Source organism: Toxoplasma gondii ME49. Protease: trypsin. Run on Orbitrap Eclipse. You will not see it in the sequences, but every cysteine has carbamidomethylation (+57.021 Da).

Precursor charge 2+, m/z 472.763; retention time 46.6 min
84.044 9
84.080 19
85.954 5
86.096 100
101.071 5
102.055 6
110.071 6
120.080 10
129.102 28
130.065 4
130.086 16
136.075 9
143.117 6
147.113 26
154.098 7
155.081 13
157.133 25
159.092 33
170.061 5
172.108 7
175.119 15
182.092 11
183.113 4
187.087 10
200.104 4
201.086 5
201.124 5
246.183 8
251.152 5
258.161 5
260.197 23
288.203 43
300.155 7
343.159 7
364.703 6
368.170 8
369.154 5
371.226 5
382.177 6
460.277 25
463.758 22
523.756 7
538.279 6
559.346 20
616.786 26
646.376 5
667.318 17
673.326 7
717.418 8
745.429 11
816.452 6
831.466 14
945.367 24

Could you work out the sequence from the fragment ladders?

The precursor appears at m/z 472.763 with charge 2+; its neutral mass is 943.511 Da.

Reading the y ions from the C-terminus, with water plus a proton (19.018) as the start:
y1 147.113: +128.095 = K
y2 260.197: +113.084 = L/I
y4 460.277: +200.080 = tentatively A + E, order unknown
y5 559.346: +99.069 = V
y6 745.429: +186.083 = W
y7 816.452: +71.023 = A
Subtracting the last y ion from MH+: 128.07 = Q

Reading, N- to C-terminus: QAWV<200.080>LK (unresolved stretches are given as masses). L = Leu or Ile.

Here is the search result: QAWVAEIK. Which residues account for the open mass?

The gap of 200.080 is AE, calculated 200.080.
Whole peptide: calculated 943.513 Da, measured 943.511.

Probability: 99%
Assignments:
ion	m/z
Imm-E-H2O	84.044
Imm-K-NH3	84.080
Imm-L/I	86.096
a1	101.071
Imm-E	102.055
y1-H2O	129.102
y1-NH3	130.086
y1	147.113
Imm-W	159.092
a2	172.108
b2-H2O	182.092
b2	200.104
internal-AE	201.086
y2	260.197
internal-VAE	300.155
y6-NH3^2	364.703
b3-H2O	368.170
b3-NH3	369.154
y3-H2O	371.226
y4	460.277
prec-H2O^2	463.758
b5-H2O	538.279
y5	559.346
b6-H2O	667.318
y6	745.429
y7	816.452